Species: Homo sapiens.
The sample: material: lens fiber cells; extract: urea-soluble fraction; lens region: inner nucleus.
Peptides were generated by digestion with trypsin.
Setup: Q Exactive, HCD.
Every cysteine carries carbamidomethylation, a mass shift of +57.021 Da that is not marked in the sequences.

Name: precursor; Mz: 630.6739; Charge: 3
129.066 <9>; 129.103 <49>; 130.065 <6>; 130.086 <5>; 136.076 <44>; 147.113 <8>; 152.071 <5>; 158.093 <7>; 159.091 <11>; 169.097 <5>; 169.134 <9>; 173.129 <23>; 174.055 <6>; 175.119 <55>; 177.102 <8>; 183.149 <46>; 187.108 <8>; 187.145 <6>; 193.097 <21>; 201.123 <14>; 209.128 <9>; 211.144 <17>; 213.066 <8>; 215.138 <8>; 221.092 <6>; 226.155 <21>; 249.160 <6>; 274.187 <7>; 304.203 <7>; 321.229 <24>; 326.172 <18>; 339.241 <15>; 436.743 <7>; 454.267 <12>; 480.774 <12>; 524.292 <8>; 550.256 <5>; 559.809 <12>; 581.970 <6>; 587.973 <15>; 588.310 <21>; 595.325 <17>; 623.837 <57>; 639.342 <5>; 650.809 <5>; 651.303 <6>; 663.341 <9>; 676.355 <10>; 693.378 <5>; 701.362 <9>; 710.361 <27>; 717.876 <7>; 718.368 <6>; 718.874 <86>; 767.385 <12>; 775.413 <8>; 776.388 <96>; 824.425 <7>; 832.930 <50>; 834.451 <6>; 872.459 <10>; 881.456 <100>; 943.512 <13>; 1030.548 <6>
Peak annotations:
ion	m/z
y1 +R	175.12
y5	693.38
y8(2+) +PAV	480.77
y9(2+) +S	524.29
y10(2+) +A	559.81
y11(2+) +A	595.33
y12(2+) +G	623.84
y13(2+) +W[Trp->Kynurenin]	718.87
y14(2+) +D	776.39
y15(2+) +I	832.93
y16(2+) +P	881.46
y16(3+)	587.97
b2 +KP	226.16
b3 +I	339.24
b4 +D	454.27
b6 +W[Trp->Kynurenin]G	701.36
b13(2+)	663.34
y1-NH3	158.09
y5-NH3	676.36
y8-NH3	943.51
y9-NH3	1030.55
y13-NH3(2+)	710.36
y14-H2O(2+)	767.39
y16-H2O(2+)	872.46
b2-NH3	209.13
b3-H2O	321.23
GA internal	129.07
PA internal	169.10
PI-CO internal	183.15
PI internal	211.14
PID internal	326.17
immonium W	159.09
y16(3+) 13C	588.31
Possible peptides:
#1 KPIDW[Trp->Kynurenin]GAASPAVQSFRR (confidence 90%)
Modifications: oxidation to kynurenine on W5
Formula: C84H132N26O24
Error: +4.8 ppm
Intensity explained: 72%
Backbone bonds with an ion: 12 of 16
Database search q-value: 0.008
From protein: Gamma-crystallin S (CRYGS, P22914)
Location: 159-175
Observed mass: 1889.000 Da
Order taken from the database: P10-V12, S14-R16